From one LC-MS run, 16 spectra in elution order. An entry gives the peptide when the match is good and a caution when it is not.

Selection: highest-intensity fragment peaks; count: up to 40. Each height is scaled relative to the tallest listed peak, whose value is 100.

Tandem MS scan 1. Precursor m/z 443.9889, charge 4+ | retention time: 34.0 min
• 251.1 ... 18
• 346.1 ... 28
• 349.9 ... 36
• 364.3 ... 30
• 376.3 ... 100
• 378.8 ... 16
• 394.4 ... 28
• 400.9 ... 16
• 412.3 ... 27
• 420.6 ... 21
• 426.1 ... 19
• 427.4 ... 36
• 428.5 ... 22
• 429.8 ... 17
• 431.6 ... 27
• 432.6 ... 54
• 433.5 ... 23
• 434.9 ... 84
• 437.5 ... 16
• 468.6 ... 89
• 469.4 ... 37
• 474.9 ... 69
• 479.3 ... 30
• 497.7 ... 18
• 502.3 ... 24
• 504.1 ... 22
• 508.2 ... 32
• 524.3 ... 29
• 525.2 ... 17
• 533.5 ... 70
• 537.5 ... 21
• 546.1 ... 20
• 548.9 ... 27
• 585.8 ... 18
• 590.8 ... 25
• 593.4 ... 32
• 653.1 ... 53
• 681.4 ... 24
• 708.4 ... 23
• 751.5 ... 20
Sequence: HLLDNDEGKPGK[Carbamidomethyl]PPAK
Chance of being right: 0.65
Other possibilities: n/a
Fragment matches:
* 412.3 = y4+
* 751.5 = y7+
* 376.3 = y7++
* 468.6 = y9++
* 533.5 = y10++
* 590.8 = y11++
* 432.6 = y12+++
* 251.1 = b2+
* 364.3 = b3+
* 479.3 = b4+
* 593.4 = b5+
* 708.4 = b6+
* 681.4 = b12++
* 394.4 = y11+++ or y4-H2O+

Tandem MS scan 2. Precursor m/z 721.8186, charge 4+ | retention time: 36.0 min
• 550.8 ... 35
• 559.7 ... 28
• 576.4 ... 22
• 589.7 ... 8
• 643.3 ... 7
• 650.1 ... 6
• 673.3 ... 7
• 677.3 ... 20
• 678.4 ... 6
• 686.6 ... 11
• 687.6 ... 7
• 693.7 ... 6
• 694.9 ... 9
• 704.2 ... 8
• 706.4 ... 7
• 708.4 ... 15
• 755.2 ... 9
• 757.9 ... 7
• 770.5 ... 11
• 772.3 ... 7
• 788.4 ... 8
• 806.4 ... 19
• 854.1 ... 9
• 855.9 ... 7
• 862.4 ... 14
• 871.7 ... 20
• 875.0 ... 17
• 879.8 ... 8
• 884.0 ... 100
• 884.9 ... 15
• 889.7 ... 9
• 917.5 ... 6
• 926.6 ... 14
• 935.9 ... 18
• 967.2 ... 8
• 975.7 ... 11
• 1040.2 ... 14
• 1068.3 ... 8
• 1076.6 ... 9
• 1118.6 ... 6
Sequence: [Carbamidomethyl]-KDEGEGVGGADGAGDHQEPSQETGEATAK
Chance of being right: 0.25
Other possibilities: K[Carbamidomethyl]DEGEGVGGADGAGDHQEPSQETGEATAK (0.05)
The fragments leave the site open.
Fragment matches for the first candidate:
* 576.4 = y6+
* 677.3 = y7+
* 806.4 = y8+
* 1118.6 = y11+
* 862.4 = y27+++
* 673.3 = b6+
* 772.3 = b7+
* 884.0 = b18++
* 1040.2 = b21++
* 770.5 = b23+++
* 788.4 = y8-H2O+
* 917.5 = y9-NH3+
* 875.0 = b18-H2O++
* 755.2 = b16++ or b7-NH3+
* 678.4 = y7+ M+1

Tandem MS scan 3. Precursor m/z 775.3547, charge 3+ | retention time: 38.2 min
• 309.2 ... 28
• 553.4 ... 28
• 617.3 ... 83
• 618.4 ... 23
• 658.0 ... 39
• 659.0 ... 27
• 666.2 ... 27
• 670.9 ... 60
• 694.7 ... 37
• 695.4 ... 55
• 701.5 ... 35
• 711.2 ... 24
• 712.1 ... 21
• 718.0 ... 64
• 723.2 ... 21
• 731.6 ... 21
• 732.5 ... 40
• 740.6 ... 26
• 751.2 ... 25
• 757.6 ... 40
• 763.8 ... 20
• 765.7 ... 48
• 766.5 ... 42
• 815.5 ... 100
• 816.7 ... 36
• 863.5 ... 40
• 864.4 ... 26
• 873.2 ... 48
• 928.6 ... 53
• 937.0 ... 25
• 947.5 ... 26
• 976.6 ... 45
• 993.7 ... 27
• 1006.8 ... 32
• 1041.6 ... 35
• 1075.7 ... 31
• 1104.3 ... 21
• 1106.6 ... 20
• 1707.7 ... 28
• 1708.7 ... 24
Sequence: [Carbamidomethyl]-DAAHQDPALQDSASQDPAHHR
Chance of being right: 0.40
Other possibilities: DAAH[Carbamidomethyl]QDPALQDSASQDPAHHR (0.25); D[Carbamidomethyl]AAHQDPALQDSASQDPAHHR (0.10)
The fragments leave the site open.
Fragment matches for the first candidate:
* 617.3 = y5+
* 309.2 = y5++
* 732.5 = y6+
* 947.5 = y8+
* 731.6 = y13++
* 815.5 = y15++
* 873.2 = y16++
* 937.0 = y17++
* 670.9 = y18+++
* 694.7 = y19+++
* 695.4 = b6+
* 863.5 = b8+
* 976.6 = b9+
* 1707.7 = b16+
* 1006.8 = b19++
* 1075.7 = b20++
* 618.4 = y5+ M+1
* 864.4 = b8+ M+1
* 1708.7 = b16+ M+1

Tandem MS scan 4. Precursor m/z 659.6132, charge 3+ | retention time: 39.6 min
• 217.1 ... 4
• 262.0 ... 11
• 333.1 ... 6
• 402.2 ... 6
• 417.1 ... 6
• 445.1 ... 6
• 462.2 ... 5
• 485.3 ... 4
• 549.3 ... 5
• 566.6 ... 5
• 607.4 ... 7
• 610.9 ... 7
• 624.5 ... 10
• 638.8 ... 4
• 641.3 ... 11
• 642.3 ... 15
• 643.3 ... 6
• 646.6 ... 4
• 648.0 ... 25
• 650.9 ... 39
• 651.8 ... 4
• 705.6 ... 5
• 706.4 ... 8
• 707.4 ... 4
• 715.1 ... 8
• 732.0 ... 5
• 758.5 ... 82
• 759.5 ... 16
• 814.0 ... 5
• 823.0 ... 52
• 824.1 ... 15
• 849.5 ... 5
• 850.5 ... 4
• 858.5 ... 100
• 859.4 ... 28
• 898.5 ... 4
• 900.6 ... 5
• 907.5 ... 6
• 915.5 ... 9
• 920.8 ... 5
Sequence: FNAESQGC[Carbamidomethyl]NH[Carbamidomethyl]EEDAGVR
Chance of being right: 0.35
Other possibilities: FNAESQGC[Carbamidomethyl]NHE[Carbamidomethyl]EDAGVR (0.15); FNAESQGC[Carbamidomethyl]NHEED[Carbamidomethyl]AGVR (0.15); FNAESQGC[Carbamidomethyl]NHEE[Carbamidomethyl]DAGVR (0.10)
The fragments leave the site open.
Fragment matches for the first candidate:
* 402.2 = y4+
* 485.3 = y8++
* 650.9 = y11++
* 715.1 = y12++
* 758.5 = y13++
* 823.0 = y14++
* 858.5 = y15++
* 915.5 = y16++
* 262.0 = b2+
* 333.1 = b3+
* 462.2 = b4+
* 549.3 = b5+
* 445.1 = b4-NH3+
* 642.3 = y11-NH3++ or y11-H2O++

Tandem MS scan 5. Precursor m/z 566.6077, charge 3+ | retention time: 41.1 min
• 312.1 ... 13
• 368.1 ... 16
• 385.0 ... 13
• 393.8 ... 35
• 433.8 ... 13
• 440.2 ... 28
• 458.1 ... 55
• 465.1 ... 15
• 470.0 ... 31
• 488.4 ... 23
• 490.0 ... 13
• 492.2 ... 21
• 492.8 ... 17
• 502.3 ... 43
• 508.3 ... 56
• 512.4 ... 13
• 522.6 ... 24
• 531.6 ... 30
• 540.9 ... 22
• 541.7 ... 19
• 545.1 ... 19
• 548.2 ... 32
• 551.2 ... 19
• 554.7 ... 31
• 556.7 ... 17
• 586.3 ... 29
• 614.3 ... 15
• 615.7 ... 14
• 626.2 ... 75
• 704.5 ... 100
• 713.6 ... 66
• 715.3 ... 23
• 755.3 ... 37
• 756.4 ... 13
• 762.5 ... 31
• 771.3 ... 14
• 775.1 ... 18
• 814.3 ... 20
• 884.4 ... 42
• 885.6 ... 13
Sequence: [Carbamidomethyl]-RKEDEVEEWQHR
Chance of being right: 0.30
Other possibilities: RK[Carbamidomethyl]EDEVEEWQHR (0.30); RKE[Carbamidomethyl]DEVEEWQHR (0.15)
The fragments leave the site open.
Fragment matches for the first candidate:
* 312.1 = y2+
* 440.2 = y3+
* 626.2 = y4+
* 755.3 = y5+
* 884.4 = y6+
* 492.2 = y7++
* 556.7 = y8++
* 614.3 = y9++
* 586.3 = b4+
* 715.3 = b5+
* 814.3 = b6+
* 762.5 = b11++
* 433.8 = y6-H2O++
* 756.4 = y5+ M+1

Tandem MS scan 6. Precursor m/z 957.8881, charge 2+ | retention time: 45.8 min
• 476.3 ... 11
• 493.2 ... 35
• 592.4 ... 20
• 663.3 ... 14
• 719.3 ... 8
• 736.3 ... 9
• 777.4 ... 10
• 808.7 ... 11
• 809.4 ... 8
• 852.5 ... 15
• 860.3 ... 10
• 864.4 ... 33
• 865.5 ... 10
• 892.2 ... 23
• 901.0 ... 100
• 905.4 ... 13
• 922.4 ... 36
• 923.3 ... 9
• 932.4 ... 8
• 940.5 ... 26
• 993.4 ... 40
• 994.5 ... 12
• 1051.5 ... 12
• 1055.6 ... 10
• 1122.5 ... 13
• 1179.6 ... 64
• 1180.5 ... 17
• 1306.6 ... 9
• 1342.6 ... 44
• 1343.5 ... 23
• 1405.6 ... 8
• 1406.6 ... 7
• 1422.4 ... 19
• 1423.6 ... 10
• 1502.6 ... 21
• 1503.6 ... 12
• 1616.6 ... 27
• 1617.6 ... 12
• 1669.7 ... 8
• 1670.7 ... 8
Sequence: NPSNC[Carbamidomethyl]YGEESNAVC[Carbamidomethyl]E[Carbamidomethyl]K
Chance of being right: 0.60
Other possibilities: NPSNC[Carbamidomethyl]YGEESNAVC[Carbamidomethyl]EK[Carbamidomethyl] (0.10)
The fragments leave the site open.
Fragment matches for the first candidate:
* 493.2 = y3+
* 592.4 = y4+
* 663.3 = y5+
* 777.4 = y6+
* 864.4 = y7+
* 993.4 = y8+
* 1122.5 = y9+
* 1179.6 = y10+
* 1342.6 = y11+
* 1502.6 = y12+
* 1616.6 = y13+
* 808.7 = y13++
* 852.5 = y14++
* 901.0 = y15++
* 736.3 = b6+
* 922.4 = b8+
* 1051.5 = b9+
* 476.3 = y3-NH3+
* 719.3 = b6-NH3+
* 905.4 = b8-NH3+
* 1306.6 = b12-NH3+
* 1405.6 = b13-NH3+
* 865.5 = y7+ M+1
* 923.3 = b8+ M+1
* 994.5 = y8+ M+1
* 1180.5 = y10+ M+1
* 1343.5 = y11+ M+1
* 1406.6 = b13-NH3+ M+1
* 1503.6 = y12+ M+1
* 1617.6 = y13+ M+1

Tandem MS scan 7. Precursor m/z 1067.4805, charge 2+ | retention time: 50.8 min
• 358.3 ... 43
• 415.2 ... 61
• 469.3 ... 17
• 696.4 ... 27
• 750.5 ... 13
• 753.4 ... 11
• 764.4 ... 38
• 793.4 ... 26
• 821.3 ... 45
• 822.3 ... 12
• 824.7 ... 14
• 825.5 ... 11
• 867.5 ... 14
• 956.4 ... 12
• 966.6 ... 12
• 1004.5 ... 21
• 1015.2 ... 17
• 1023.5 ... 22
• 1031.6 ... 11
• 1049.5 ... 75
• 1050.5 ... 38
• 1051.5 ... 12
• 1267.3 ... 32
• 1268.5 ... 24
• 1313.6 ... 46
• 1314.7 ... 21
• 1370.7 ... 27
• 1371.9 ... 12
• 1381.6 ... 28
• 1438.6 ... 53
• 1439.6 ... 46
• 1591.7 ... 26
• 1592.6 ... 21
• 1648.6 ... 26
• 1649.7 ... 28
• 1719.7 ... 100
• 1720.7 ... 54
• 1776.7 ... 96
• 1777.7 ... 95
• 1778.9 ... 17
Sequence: [Carbamidomethyl]-RC[Carbamidomethyl]ESC[Carbamidomethyl]APGYEGNPIQPGGK
Chance of being right: 0.30
Other possibilities: RC[Carbamidomethyl]E[Carbamidomethyl]SC[Carbamidomethyl]APGYEGNPIQPGGK (0.10)
The fragments leave the site open.
Fragment matches for the first candidate:
* 358.3 = y4+
* 696.4 = y7+
* 867.5 = y9+
* 1313.6 = y13+
* 750.5 = b5+
* 821.3 = b6+
* 1267.3 = b10+
* 1438.6 = b12+
* 1648.6 = b14+
* 1776.7 = b15+
* 793.4 = a6+
* 822.3 = b6+ M+1
* 1268.5 = b10+ M+1
* 1314.7 = y13+ M+1
* 1439.6 = b12+ M+1
* 1649.7 = b14+ M+1
* 1777.7 = b15+ M+1

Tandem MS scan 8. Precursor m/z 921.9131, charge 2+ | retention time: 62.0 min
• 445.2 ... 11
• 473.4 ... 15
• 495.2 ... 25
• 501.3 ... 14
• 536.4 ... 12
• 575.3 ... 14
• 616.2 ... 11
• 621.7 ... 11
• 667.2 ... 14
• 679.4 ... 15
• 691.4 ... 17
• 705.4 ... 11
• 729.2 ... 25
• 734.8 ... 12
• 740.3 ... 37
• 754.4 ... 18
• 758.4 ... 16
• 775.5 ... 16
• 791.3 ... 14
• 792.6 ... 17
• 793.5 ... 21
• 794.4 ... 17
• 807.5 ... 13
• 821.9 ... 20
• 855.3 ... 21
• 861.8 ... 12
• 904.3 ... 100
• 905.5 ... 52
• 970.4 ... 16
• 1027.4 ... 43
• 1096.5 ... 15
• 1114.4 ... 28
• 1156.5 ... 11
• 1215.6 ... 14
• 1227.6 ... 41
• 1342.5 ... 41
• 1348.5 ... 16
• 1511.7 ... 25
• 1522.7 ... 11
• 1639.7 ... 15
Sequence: no reliable match

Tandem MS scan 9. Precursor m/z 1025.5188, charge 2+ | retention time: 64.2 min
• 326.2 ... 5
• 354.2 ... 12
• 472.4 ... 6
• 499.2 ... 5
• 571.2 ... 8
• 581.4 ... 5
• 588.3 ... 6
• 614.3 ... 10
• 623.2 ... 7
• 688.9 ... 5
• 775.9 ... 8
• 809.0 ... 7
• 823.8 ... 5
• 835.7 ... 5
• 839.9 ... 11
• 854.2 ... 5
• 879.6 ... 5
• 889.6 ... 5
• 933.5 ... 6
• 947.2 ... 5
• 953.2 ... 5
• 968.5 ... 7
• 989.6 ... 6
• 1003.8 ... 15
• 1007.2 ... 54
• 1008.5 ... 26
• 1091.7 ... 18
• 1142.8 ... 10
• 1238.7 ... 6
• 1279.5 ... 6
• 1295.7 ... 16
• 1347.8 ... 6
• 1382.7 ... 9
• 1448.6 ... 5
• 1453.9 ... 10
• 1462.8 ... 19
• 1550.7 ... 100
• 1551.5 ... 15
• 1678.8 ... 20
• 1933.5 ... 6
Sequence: [Carbamidomethyl]-GGTVKPASGFSATEDAQTLR
Chance of being right: 0.70
Other possibilities: n/a
Fragment matches:
* 588.3 = y5+
* 933.5 = y8+
* 1091.7 = y10+
* 1238.7 = y11+
* 1295.7 = y12+
* 1382.7 = y13+
* 1453.9 = y14+
* 1550.7 = y15+
* 775.9 = y15++
* 1678.8 = y16+
* 839.9 = y16++
* 889.6 = y17++
* 968.5 = y19++
* 1347.8 = b14+
* 1462.8 = b15+
* 499.2 = y4-H2O+
* 571.2 = y5-NH3+
* 354.2 = b4-H2O+
* 472.4 = a5+
* 1551.5 = y15+ M+1

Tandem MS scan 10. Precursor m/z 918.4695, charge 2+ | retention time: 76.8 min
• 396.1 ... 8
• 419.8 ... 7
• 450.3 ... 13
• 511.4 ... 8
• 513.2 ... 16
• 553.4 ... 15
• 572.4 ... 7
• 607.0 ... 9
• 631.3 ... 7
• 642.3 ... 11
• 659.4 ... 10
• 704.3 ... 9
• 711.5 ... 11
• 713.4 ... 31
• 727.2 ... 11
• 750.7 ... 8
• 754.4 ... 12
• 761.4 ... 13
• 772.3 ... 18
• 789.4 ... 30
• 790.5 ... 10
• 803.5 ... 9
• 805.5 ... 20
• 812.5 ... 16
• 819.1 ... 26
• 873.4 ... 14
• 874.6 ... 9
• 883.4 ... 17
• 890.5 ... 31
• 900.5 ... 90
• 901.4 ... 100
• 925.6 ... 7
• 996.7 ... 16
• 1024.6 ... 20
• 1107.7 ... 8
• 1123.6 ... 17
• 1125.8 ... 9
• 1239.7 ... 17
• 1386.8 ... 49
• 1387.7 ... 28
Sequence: [Carbamidomethyl]-AAHIFNEALVC[Carbamidomethyl]HQIR
Chance of being right: 0.60
Other possibilities: AAH[Carbamidomethyl]IFNEALVC[Carbamidomethyl]HQIR (0.05)
The fragments leave the site open.
Fragment matches for the first candidate:
* 553.4 = y4+
* 713.4 = y5+
* 812.5 = y6+
* 925.6 = y7+
* 996.7 = y8+
* 1125.8 = y9+
* 1239.7 = y10+
* 1386.8 = y11+
* 750.7 = y12++
* 819.1 = y13++
* 450.3 = b4+
* 711.5 = b6+
* 1024.6 = b9+
* 1123.6 = b10+
* 1107.7 = y9-H2O+
* 1387.7 = y11+ M+1

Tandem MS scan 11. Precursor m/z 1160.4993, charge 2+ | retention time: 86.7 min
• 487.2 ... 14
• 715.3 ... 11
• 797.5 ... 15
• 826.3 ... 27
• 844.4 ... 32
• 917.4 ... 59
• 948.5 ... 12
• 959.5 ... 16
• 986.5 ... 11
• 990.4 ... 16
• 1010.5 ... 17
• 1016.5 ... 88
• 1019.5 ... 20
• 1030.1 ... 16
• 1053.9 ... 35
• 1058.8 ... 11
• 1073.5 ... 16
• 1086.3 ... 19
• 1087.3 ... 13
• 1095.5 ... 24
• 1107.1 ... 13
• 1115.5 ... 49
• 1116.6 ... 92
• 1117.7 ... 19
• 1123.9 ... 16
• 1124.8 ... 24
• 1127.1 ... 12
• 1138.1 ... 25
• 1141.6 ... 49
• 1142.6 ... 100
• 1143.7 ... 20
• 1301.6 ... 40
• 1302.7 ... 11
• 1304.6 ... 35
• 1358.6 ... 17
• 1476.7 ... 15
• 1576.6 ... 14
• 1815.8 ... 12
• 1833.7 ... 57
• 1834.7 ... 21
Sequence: [Carbamidomethyl]-VGSGEPC[Carbamidomethyl]C[Carbamidomethyl]DWVGDEGAGHFVK
Chance of being right: 0.70
Other possibilities: n/a
Fragment matches:
* 715.3 = y7+
* 844.4 = y8+
* 959.5 = y9+
* 1016.5 = y10+
* 1115.5 = y11+
* 1301.6 = y12+
* 1576.6 = y14+
* 1833.7 = y16+
* 917.4 = y16++
* 1010.5 = y18++
* 1053.9 = y19++
* 487.2 = b5+
* 1019.5 = b9+
* 1304.6 = b11+
* 1815.8 = y16-H2O+
* 1073.5 = y20-H2O++
* 1302.7 = y12+ M+1
* 1834.7 = y16+ M+1

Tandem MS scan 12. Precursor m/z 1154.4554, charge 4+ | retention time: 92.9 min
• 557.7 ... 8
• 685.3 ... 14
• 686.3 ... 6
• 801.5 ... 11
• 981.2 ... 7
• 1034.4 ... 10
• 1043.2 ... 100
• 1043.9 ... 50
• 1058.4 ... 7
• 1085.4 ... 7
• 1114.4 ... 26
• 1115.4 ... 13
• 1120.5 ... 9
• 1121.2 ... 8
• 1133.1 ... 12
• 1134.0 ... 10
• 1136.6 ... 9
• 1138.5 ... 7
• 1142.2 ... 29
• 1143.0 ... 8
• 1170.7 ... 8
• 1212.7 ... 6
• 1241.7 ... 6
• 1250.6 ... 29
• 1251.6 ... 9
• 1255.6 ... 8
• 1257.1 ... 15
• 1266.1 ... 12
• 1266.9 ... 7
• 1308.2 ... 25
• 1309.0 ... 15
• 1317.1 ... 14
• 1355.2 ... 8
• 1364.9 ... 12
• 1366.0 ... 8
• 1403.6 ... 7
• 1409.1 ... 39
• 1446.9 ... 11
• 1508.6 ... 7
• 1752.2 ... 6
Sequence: DYIC[Carbamidomethyl]DGQEDC[Carbamidomethyl]KDGSDELDC[Carbamidomethyl]GPTPPC[Carbamidomethyl]EPNEFPC[Carbamidomethyl]GN[Deamidated]GHC[Carbamidomethyl]ALK
Chance of being right: 0.80
Other possibilities: n/a
Fragment matches:
* 685.3 = y6+
* 1114.4 = y10+
* 557.7 = y10++
* 801.5 = y14++
* 1043.2 = y18++
* 1142.2 = y20++
* 1170.7 = y21++
* 1250.6 = y22++
* 1308.2 = y23++
* 1364.9 = y24++
* 1120.5 = y30+++
* 1255.6 = y33+++
* 1317.1 = y35+++
* 981.2 = b8+
* 1058.4 = b18++
* 1138.5 = b19++
* 1266.1 = b22++
* 1133.1 = y20-H2O++
* 1241.7 = y22-H2O++
* 1257.1 = b22-H2O++
* 686.3 = y6+ M+1
* 1115.4 = y10+ M+1

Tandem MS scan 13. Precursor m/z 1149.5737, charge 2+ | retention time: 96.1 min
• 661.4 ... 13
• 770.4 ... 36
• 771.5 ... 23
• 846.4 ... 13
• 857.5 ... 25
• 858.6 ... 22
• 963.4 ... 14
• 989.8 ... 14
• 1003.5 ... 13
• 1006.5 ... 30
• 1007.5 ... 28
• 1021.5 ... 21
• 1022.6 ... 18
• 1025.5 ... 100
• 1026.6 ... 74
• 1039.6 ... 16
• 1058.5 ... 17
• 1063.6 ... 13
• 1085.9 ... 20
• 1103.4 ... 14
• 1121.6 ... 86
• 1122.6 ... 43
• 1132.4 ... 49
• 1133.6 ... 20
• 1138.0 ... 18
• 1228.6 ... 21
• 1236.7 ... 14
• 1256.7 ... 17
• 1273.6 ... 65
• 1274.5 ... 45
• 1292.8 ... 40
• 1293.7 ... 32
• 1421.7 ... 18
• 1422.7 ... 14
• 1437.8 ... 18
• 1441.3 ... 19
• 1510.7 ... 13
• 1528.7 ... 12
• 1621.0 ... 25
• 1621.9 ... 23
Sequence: [Carbamidomethyl]-GFESTVAQEGPIPASPGALQER
Chance of being right: 0.35
Other possibilities: n/a
Fragment matches:
* 770.4 = y7+
* 857.5 = y8+
* 1025.5 = y10+
* 1292.8 = y13+
* 1421.7 = y14+
* 1621.0 = y16+
* 1006.5 = b9+
* 1063.6 = b10+
* 1273.6 = b12+
* 1528.7 = b15+
* 1256.7 = b12-NH3+
* 1510.7 = b15-H2O+
* 771.5 = y7+ M+1
* 1026.6 = y10+ M+1
* 1274.5 = b12+ M+1
* 1293.7 = y13+ M+1
* 1422.7 = y14+ M+1
* 1621.9 = y16+ M+1

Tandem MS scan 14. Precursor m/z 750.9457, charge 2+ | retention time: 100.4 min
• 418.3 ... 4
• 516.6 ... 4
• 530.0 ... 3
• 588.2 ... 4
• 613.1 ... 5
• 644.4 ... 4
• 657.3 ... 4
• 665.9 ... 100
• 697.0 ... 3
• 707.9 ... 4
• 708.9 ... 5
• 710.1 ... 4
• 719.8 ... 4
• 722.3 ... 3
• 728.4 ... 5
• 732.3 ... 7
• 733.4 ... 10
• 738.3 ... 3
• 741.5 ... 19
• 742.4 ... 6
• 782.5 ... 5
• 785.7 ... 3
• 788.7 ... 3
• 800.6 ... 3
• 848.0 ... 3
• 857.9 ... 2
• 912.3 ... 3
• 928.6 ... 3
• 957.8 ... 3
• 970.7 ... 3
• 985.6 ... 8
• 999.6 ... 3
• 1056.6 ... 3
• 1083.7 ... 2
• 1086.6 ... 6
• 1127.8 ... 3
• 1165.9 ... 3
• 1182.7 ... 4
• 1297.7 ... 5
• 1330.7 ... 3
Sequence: GIPFTGK[Carbamidomethyl]VLLVDGK
Chance of being right: 0.65
Other possibilities: n/a
Fragment matches:
* 418.3 = y4+
* 644.4 = y6+
* 928.6 = y8+
* 985.6 = y9+
* 1086.6 = y10+
* 1330.7 = y12+
* 665.9 = y12++
* 970.7 = b9+
* 1083.7 = b10+
* 1182.7 = b11+
* 1297.7 = b12+
* 741.5 = b7-NH3+
* 1165.9 = b11-NH3+
* 742.4 = b7-NH3+ M+1

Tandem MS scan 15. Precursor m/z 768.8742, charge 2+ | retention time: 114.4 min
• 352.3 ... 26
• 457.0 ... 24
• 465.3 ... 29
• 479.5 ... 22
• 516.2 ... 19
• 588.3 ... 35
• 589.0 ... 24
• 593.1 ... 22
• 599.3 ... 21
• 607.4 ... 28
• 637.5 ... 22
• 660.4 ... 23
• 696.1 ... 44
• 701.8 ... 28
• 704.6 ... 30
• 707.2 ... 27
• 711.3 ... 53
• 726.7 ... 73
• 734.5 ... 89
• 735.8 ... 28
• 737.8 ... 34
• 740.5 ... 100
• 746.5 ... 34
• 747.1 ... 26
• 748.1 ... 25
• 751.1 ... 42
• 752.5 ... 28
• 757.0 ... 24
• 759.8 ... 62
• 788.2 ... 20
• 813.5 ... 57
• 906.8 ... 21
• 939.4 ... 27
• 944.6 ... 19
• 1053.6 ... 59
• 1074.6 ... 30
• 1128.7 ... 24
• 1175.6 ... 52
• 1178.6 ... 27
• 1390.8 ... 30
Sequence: DFVTAEKFDEHAK
Chance of being right: 0.99
Other possibilities: n/a
PTMs: none | Share of listed intensity explained: 33% | Order not fixed by the main ion series: F2-V3, A5-K7, E10-H11
Fragment matches:
* 599.3 = y5+
* 746.5 = y6+
* 1074.6 = y9+
* 1175.6 = y10+
* 588.3 = y10++
* 711.3 = y12++
* 1053.6 = b9+
* 660.4 = b11++
* 1390.8 = b12+
* 696.1 = b12++
* 516.2 = b5-H2O+
* 759.8 = precursor-H2O++

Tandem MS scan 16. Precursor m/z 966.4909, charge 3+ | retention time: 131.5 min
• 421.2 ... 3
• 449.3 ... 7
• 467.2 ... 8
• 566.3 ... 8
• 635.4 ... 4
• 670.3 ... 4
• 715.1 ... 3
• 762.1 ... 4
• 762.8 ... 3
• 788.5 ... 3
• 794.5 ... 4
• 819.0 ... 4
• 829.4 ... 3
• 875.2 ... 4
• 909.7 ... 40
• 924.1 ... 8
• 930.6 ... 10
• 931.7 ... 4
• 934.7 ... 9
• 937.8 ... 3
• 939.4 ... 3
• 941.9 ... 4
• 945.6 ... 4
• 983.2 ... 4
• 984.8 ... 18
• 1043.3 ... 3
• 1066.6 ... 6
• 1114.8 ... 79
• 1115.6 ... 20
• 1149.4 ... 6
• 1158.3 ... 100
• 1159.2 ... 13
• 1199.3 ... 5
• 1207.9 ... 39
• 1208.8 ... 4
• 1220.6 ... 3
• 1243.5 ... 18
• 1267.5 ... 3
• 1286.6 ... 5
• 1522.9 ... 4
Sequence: [Carbamidomethyl]-GGPGSAVSPYPSFNPSSDVAALHNAITVK
Chance of being right: 0.30
Other possibilities: n/a
Fragment matches:
* 1522.9 = y15+
* 762.1 = y15++
* 819.0 = y16++
* 984.8 = y19++
* 1158.3 = y22++
* 1207.9 = y23++
* 1243.5 = y24++
* 829.4 = y24+++
* 909.7 = y27+++
* 930.6 = b10+
* 467.2 = b6-NH3+
* 1267.5 = b26-H2O++
* 1114.8 = y21++ or b12+
* 931.7 = b10+ M+1

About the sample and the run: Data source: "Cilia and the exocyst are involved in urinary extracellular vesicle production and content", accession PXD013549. Organism of origin: Canis lupus familiaris. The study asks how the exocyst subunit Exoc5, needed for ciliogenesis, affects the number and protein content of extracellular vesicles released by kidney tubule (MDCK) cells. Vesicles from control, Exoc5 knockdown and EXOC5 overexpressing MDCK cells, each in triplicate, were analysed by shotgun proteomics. Recorded for this sample: strain: MDCK; material: extracellular vesicles from conditioned medium; medium: MEM with 5% exosome-depleted FBS; extract: ultracentrifugation pellet, tryptic digest. The enzyme used for digestion was trypsin. Mass spectrometer: LTQ Orbitrap Elite. Fragments were measured at unit resolution, so match them within 0.5 m/z.